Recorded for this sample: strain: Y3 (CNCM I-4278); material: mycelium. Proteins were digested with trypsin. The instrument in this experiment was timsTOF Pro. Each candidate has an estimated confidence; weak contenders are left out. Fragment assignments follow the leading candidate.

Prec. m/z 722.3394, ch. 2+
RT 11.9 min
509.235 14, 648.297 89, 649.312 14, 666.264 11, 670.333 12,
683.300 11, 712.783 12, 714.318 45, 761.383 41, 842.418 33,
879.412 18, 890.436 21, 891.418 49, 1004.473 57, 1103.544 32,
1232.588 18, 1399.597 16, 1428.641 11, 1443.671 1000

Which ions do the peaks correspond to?
* 648.297 = y6
* 761.383 = y7
* 890.436 = y8
* 1004.473 = y9
* 1103.544 = y10
* 1232.588 = y11
* 683.300 = b6
* 666.264 = b6-NH3

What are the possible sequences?
PNEVNEISNANSR (confident, 99%)

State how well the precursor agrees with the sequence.
Calculated m/z 722.3448 implies an error of -7.4 ppm.

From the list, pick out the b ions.
b6.

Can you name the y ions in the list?
y6, y7, y8, y9, y10 and y11.

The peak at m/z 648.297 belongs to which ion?
The peak at m/z 648.297 belongs to y6, i.e. the last 6 residues (SNANSR), charge 1+.